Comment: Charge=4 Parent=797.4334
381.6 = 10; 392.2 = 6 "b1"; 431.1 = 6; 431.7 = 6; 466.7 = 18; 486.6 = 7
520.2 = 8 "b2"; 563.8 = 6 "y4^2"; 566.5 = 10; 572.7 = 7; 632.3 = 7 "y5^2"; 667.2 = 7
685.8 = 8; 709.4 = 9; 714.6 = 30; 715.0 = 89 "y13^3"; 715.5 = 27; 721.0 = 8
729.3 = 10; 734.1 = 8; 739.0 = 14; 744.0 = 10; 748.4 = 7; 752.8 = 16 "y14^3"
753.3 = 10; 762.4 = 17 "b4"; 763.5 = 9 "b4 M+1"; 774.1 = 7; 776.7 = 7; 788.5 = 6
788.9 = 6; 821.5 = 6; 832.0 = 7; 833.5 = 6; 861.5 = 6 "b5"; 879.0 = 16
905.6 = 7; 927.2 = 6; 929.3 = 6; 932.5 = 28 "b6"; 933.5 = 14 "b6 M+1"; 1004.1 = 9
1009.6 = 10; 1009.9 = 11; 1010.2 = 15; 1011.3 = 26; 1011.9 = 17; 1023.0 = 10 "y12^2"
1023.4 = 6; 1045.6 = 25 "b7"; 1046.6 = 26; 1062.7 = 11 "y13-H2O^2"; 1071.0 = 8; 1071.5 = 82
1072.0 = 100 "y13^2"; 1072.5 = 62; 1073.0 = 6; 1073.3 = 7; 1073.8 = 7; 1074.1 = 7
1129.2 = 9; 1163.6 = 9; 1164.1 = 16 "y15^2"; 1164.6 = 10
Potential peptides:
1) [TMTpro]-SQNQVAIPSQDQEHGHK[TMTpro]ENK[TMTpro] (confidence 0.99)
Mods: a TMTpro tag on the N-terminus, a TMTpro tag on K17 and a TMTpro tag on K20 | Chemical formula: C117[13C]21H223N35[15N]6O44 | Matched intensity: 37% | From protein: Semenogelin-2 (SEMG2, Q95196) | Position in protein: 510-529 | Taxon: Macaca mulatta | Measured neutral mass: 3185.704 Da

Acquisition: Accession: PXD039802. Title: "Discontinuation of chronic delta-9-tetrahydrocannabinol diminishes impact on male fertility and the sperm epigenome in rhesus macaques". The sample originates from Macaca mulatta. The sample: run type: fraction series; material: seminal fluid; mixed conditions: pre-THC, moderate THC, heavy THC and post-discontinuation samples plus pooled reference. The protease used was trypsin. Analysis was carried out on Orbitrap Fusion. Low-resolution MS/MS; allow 0.5 m/z on fragment masses.